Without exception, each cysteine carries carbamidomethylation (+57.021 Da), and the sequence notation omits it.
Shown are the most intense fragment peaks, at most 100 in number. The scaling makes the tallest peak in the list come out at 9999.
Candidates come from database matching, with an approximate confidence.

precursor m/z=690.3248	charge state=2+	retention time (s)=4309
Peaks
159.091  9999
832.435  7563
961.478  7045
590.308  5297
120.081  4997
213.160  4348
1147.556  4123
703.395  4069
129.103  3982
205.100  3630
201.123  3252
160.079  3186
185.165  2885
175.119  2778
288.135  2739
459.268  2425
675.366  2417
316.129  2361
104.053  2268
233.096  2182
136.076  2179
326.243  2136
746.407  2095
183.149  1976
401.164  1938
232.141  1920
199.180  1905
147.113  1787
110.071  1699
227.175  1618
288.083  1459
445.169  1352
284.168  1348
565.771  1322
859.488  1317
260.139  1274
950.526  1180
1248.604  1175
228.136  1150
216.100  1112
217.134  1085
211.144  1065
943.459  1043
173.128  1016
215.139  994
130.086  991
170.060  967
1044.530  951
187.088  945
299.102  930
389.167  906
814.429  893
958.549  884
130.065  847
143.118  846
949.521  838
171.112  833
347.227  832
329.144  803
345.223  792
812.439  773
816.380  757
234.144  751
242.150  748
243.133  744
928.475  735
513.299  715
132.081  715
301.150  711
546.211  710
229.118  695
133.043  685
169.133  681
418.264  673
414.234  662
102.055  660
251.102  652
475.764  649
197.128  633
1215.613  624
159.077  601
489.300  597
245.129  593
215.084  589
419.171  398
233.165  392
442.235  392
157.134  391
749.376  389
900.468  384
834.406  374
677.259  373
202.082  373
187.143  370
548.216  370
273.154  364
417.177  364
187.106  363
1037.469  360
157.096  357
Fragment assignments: W immonium 159.091; y7 832.435; y8 961.478; y5 590.308; y9 1147.556; y6 703.395; a2 205.100; y1 175.119; TW internal 288.135; y4 459.268; WE internal 316.129; M immonium 104.053; b2 233.096; b3-18 401.164; y2 232.141; WEE internal 445.169; y9-17^2+ 565.771; TW-28 internal 260.139; y10 1248.604; NL internal 228.136; y8-18 943.459; EI-28 internal 215.139; y7-18 814.429; LG-28 internal 143.118; LG internal 171.112; y3 345.223; EI internal 243.133; E immonium 102.055; IM internal 245.129; b2-18 215.084; b3 419.171; b5 677.259; b4 548.216; TWE internal 417.177
Proposed sequence: MTWEEIMNLGR
Probability correct: 99%
Mass error: -1.7 ppm; Matched intensity: 49%; Protein's organism: Psylliodes chrysocephalus

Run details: Sample source (organism): Psylliodes chrysocephalus. Digestion: trypsin. Fragmentation: HCD; instrument: Q Exactive.